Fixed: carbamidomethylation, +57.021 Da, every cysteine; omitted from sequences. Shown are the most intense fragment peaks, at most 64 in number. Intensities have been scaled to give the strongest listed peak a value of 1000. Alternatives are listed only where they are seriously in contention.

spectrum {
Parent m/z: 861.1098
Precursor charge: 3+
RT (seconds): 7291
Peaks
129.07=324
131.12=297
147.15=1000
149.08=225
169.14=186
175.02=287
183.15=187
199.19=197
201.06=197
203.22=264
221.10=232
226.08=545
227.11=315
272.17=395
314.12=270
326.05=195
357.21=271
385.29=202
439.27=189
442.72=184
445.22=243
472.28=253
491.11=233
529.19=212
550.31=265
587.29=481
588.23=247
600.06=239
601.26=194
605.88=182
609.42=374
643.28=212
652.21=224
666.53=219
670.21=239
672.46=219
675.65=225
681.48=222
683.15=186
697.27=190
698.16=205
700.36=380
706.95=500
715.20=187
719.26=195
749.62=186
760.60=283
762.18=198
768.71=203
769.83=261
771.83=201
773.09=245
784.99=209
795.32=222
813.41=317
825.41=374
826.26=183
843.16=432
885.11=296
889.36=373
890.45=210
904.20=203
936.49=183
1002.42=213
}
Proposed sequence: ILTCVLLPQMPSEPICQESLPR 0.99
Modified residues: only the fixed ones
Calculated monoisotopic mass: 2580.3114 Da
Backbone bonds with an ion: 12 of 21
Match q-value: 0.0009
Measured neutral mass: 2580.308 Da
Stretches of unproven order: I1-V5, P8-M10, P11-E13, C16-Q17
Peak identities: y1 (175.02); a2 (199.19); y2 (272.17); y3 (385.29); y7^2+ (445.22); y4 (472.28); y9^2+ (550.31); b5 (587.29); b5 isotope (588.23); y5 (601.26); b6 (700.36); y12^2+ (706.95); b7 (813.41); y15^2+ (885.11); y7 (889.36); y7 isotope (890.45); y8 (1002.42)

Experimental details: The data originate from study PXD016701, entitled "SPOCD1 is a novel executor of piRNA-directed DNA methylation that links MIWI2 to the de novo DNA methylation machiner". This sample is of Mus musculus origin. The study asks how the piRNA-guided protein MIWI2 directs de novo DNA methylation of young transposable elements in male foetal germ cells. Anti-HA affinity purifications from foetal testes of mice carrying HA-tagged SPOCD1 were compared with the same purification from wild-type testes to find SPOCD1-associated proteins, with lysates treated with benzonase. Experimental condition: material: foetal testis; time: embryonic day 16.5; genotype: Spocd1 HA-tagged (Spocd1HA/+); treatment: benzonase; extract: anti-HA immunoprecipitation. Peptides were produced with trypsin as the protease. Peptides were fragmented with HCD and the spectra were recorded on Orbitrap Fusion Lumos. Fragment masses are of low resolution, good to about 0.5 m/z.